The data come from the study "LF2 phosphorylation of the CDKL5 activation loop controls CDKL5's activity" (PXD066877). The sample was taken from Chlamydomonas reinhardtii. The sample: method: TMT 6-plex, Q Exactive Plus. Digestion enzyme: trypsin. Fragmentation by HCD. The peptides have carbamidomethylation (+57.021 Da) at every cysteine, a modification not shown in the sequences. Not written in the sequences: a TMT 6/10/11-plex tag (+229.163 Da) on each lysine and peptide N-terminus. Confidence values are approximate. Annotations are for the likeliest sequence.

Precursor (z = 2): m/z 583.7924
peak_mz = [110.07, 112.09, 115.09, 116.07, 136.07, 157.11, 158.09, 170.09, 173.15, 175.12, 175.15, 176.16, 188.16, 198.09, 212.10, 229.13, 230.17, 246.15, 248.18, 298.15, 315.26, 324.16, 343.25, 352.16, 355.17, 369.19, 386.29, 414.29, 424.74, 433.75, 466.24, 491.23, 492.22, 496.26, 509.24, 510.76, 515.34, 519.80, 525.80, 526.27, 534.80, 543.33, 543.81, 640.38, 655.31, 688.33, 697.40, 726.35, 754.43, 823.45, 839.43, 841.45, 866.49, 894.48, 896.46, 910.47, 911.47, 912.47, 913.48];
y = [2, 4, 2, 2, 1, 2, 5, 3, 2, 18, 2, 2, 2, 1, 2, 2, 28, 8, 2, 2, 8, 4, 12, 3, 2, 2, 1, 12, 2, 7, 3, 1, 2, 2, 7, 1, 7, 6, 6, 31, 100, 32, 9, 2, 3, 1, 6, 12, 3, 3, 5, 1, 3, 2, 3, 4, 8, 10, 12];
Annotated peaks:
175.12 → y1 +R
246.15 → y2 +A
343.25 → b1 +L
414.29 → b2 +A
543.33 → b3 +E
640.38 → b4 +P
697.40 → b5 +G
754.43 → b6 +G
157.11 → y1-H2O
158.09 → y1-NH3
229.13 → y2-NH3
526.27 → y6-H3PO4
655.31 → y7-H3PO4
726.35 → y8-H3PO4
823.45 → b7-H3PO4
894.48 → b8-H3PO4
315.26 → a1
386.29 → a2
515.34 → a3
534.80 → precursor-H3PO4^2
212.10 → int PGG
112.09 → imm(R-NH3)
230.17 → intact tag
Leading candidate: LAEPGGS(ph)AR (99%)
Bonds covered: 8 of 8 | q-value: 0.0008 | Species: Chlamydomonas reinhardtii | Measured neutral mass: 1165.570 Da | Order taken from the database: none